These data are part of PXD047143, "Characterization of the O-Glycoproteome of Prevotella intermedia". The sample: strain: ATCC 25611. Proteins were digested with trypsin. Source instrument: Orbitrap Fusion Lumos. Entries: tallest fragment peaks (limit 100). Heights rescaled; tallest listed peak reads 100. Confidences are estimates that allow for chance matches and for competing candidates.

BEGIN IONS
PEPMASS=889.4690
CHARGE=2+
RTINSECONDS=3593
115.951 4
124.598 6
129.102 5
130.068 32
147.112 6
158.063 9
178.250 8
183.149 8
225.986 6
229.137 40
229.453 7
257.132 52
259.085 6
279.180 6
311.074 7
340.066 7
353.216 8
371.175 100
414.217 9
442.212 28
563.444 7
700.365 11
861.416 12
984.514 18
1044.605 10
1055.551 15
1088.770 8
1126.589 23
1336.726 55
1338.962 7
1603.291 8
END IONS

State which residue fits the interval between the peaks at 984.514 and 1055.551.
Gap: 71.037 | Match: alanine (A) | Residue mass: 71.037

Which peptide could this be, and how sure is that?
1) [Delta:H(2)C(2)]-MVNAPIAAGNLFTGTFK 0.85

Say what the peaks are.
{"y1-H2O": 129.102, "a1": 130.068, "y1": 147.112, "b1": 158.063, "a2": 229.137, "b2": 257.132, "internal APIA": 353.216, "b3": 371.175, "a4": 414.217, "b4": 442.212, "y6": 700.365, "y9": 984.514, "y10": 1055.551, "y11": 1126.589, "y13": 1336.726}